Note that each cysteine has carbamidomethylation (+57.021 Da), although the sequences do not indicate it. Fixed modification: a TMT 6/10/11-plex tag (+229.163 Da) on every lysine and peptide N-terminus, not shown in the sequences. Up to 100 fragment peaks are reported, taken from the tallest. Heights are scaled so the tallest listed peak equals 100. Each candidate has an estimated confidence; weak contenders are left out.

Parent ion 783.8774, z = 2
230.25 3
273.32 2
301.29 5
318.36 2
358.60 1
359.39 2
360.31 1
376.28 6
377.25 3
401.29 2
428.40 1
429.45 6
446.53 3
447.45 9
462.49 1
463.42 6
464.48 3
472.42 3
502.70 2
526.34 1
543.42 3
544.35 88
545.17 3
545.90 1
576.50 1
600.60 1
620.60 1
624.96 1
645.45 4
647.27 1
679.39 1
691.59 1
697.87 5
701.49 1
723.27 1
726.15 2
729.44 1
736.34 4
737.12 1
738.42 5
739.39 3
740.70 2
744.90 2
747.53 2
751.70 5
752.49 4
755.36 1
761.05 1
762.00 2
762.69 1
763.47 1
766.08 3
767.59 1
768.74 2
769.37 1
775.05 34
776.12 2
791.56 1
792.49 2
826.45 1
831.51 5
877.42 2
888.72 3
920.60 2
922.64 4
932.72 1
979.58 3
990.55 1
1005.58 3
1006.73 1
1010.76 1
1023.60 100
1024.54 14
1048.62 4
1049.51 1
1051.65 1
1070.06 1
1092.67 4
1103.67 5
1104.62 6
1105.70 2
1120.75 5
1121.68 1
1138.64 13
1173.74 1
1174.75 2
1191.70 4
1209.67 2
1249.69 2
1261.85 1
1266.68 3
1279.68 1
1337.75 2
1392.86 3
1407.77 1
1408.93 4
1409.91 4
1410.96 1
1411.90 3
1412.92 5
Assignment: AQN(+0.98)TWGCGSSLR
Assignment confidence: confident, 99%
Close rivals: -
Modified residues: deamidation on N3
Elemental formula: C62[13C]4H104N19[15N]O22S
Explained intensity: 61%
Backbone bonds with an ion: 7 of 11
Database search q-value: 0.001
Species: Mus musculus
Order taken from the database: G6-C7, G8-L11
Fragment assignments: b1 at 301.29 | b2 at 429.45 | b3 at 544.35 | b3+i at 545.17 | b4 at 645.45 | p-H2O^2 at 775.05 | b5 at 831.51 | y8 at 922.64 | y9-H2O at 1005.58 | y9-H2O+i at 1006.73 | y9 at 1023.60 | y9+i at 1024.54 | b7 at 1048.62 | b7+i at 1049.51 | y10-H2O at 1120.75 | y10 at 1138.64 | b9-H2O at 1174.75 | y11 at 1266.68 | b11 at 1392.86

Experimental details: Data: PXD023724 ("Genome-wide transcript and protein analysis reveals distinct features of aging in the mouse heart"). The sample was sourced from Mus musculus. Sample details: strain: Diversity Outbred; material: heart; mixed in run: 10 mice of ages 6, 12 and 18 months, both sexes. Protease for the digest: trypsin. The measurements used Orbitrap Fusion as the mass spectrometer and CID for fragmentation. Fragments were measured at unit resolution, so match them within 0.5 m/z.